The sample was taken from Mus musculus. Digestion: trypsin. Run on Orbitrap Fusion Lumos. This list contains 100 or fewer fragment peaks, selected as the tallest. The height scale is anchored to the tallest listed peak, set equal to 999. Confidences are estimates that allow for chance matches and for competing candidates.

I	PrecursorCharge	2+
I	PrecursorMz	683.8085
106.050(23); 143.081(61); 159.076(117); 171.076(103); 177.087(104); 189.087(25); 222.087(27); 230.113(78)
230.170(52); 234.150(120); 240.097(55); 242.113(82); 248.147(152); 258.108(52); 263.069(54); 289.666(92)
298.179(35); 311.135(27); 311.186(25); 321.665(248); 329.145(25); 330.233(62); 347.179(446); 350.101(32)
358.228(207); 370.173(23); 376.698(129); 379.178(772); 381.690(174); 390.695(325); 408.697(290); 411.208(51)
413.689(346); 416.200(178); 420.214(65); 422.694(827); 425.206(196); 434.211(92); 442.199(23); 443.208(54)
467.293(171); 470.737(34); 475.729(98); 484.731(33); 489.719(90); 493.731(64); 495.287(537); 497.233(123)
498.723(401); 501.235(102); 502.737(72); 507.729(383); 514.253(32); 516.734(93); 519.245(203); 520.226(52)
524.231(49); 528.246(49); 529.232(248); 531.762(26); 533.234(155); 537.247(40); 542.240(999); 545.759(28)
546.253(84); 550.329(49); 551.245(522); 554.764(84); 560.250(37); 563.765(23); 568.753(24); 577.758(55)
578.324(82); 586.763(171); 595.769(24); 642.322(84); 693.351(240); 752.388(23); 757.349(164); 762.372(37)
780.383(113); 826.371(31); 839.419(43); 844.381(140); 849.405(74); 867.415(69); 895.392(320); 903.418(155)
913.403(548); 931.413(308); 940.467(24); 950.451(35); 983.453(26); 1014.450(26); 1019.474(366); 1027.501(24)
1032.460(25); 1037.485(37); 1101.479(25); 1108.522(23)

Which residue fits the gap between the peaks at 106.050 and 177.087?
The two peaks differ by 71.037; this matches alanine (A), residue mass 71.037.

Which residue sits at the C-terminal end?
It is serine (S).

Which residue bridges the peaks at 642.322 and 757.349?
Subtraction gives 115.027, which matches the residue mass of aspartate (D) (115.027).

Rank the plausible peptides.
(tmt)-QHM(ox)DSSTSAAS
Confidence: 99%

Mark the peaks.
* 106.050 = y(1)
* 177.087 = y(2)
* 358.228 = b(1)
* 495.287 = b(2)
* 642.322 = b(3)
* 757.349 = b(4)
* 844.381 = b(5)
* 422.694 = b(5)^2
* 931.413 = b(6)
* 1032.460 = b(7)
* 516.734 = b(7)^2
* 560.250 = b(8)^2
* 595.769 = b(9)^2
* 159.076 = y(2)-H2O
* 230.113 = y(3)-H2O
* 578.324 = b(3)-CH4SO
* 693.351 = b(4)-CH4SO
* 780.383 = b(5)-CH4SO
* 826.371 = b(5)-H2O
* 413.689 = b(5)-H2O^2
* 867.415 = b(6)-CH4SO
* 913.403 = b(6)-H2O
* 1014.450 = b(7)-H2O
* 507.729 = b(7)-H2O^2
* 1101.479 = b(8)-H2O
* 551.245 = b(8)-H2O^2
* 586.763 = b(9)-H2O^2
* 330.233 = a(1)
* 467.293 = a(2)
* 903.418 = a(6)
* 350.101 = M(ox)DS internal
* 230.170 = intact tag

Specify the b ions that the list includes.
b1, b2, b3, b4, b5, b6, b7, b8 and b9.

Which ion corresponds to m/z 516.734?
m/z 516.734 corresponds to b(7)^2, i.e. the first 7 residues (QHMDSST), charge 2+.

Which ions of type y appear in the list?
y1 and y2.